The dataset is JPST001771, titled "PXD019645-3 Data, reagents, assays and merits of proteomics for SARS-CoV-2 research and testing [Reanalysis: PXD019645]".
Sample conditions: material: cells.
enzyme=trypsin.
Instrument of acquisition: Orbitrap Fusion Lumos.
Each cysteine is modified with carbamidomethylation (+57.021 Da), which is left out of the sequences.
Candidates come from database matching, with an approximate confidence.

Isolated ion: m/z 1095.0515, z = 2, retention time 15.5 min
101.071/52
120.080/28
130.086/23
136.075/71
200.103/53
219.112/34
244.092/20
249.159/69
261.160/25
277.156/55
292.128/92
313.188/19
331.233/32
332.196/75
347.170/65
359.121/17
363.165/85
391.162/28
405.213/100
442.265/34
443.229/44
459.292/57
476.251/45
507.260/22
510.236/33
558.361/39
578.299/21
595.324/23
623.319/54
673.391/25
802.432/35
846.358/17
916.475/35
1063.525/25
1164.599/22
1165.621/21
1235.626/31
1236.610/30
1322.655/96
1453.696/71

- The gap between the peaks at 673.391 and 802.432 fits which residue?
  The peaks are 129.041 apart, matching glutamate (E) with residue mass 129.043.

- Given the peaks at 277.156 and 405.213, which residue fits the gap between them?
  The interval measures 128.057 and matches glutamine (Q), residue mass 128.059.

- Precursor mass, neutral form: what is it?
  2188.088 Da, calculated as (m/z − 1.00728) × 2.

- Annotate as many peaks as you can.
  y3 +ALK 331.233 | y4 +Q 459.292 | y5 +V 558.361 | y6 +D 673.391 | y7 +E 802.432 | y8 +N 916.475 | y10 +TF 1164.599 | y11 +A 1235.626 | y12 +S 1322.655 | y13 +M 1453.696 | b2 +IY 277.156 | b3 +Q 405.213 | b4 +A 476.251 | b5 +F 623.319 | y1-NH3 130.086 | y4-NH3 442.265 | a2 249.159 | a5 595.324 | internal-QA 200.103 | internal-AF 219.112 | internal-NE 244.092 | internal-FL 261.160 | internal-YQ 292.128 | internal-QAL 313.188 | internal-AFL 332.196 | internal-QAF 347.170 | internal-NED 359.121 | internal-YQA 363.165 | internal-FNE 391.162 | internal-YQAF 510.236 | Imm-Q 101.071 | Imm-F 120.080 | Imm-Y 136.075

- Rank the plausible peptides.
  IYQAFLMSATFNEDVQALK
Probability: 99%
Next best: none in contention

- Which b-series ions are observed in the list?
  b2, b3, b4 and b5.

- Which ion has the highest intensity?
  The peak at m/z 405.213 is the ion b3, which here means the first 3 residues (IYQ), charge 1+.

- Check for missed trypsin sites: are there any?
  None were missed.

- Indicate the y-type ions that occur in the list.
  y3, y4, y5, y6, y7, y8, y10, y11, y12 and y13.